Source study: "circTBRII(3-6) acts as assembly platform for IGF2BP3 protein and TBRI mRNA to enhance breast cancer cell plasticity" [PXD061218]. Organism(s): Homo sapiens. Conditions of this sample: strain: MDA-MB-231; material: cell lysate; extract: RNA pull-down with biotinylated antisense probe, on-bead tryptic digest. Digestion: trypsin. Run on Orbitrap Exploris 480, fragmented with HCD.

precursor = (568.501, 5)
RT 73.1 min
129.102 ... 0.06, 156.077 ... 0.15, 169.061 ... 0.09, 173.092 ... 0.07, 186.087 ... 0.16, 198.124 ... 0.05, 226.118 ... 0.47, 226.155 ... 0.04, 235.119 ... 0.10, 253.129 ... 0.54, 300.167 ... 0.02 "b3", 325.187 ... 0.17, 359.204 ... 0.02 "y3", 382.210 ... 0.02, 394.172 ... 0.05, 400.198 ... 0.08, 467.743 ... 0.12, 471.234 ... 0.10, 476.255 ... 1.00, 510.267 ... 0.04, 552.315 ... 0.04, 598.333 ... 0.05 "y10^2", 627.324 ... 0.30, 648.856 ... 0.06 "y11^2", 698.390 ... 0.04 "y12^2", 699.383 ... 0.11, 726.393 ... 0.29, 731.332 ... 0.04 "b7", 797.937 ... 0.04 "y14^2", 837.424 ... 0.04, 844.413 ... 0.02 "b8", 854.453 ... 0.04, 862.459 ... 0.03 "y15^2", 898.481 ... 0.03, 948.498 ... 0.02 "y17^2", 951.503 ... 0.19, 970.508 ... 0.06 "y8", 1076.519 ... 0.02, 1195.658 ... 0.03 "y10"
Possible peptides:
  GKNTTNDLVTAEAQVTPKPWEAKPSR (0.90)
PTMs: none
Molecular formula: C123H200N36O41
Calculated monoisotopic mass: 2837.4672 Da
Bond coverage: 11 of 25
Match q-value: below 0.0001
Measured neutral mass: 2837.469 Da
Residues the ladder does not order: G1-N3, T4-D7, T10-A11, A13-Q14, P17-K18, P19-K23, P24-R26